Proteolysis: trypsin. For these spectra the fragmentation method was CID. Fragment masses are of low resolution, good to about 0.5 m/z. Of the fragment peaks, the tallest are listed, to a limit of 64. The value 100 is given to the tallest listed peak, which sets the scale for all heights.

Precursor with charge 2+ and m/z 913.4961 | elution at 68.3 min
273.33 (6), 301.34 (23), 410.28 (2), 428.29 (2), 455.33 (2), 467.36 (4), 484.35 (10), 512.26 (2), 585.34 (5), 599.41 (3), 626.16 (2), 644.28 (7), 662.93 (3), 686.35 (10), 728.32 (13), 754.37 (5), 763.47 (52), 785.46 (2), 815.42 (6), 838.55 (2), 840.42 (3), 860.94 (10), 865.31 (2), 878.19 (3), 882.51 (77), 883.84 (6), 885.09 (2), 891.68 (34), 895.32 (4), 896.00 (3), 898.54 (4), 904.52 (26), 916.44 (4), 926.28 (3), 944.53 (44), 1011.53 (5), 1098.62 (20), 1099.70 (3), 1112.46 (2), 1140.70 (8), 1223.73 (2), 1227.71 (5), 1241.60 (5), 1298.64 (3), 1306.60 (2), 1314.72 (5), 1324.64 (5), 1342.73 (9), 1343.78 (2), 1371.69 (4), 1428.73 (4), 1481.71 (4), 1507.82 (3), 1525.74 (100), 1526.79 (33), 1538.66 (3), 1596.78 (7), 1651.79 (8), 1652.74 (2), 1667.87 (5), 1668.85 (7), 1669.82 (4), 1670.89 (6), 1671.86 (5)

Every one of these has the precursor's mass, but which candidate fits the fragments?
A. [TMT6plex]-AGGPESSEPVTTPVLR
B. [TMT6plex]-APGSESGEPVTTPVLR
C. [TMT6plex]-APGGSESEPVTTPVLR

The answer is C. b and y ions matched to peaks: 20 for A, 19 for B and 25 for C.

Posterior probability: 99%
Assigned peaks:
1525.74: y15
882.51: y8
763.47: y15++
944.53: b8
1526.79: y15 isotope
904.52: parent-H2O++
301.34: b1
1098.62: y10
728.32: b6
484.35: y4
686.35: y6
1342.73: b12
1140.70: b10
1651.79: b15
273.33: a1
815.42: b7
1011.53: y9
585.34: y5
1324.64: b12-H2O
1241.60: b11
1227.71: y11
1428.73: y14
916.44: a8
1371.69: y13
467.36: y4-NH3
1507.82: y15-H2O
599.41: b5
1099.70: y10 isotope
1538.66: b14
512.26: b4
1223.73: b11-H2O
1343.78: b12 isotope
1652.74: b15 isotope
455.33: b3
785.46: y7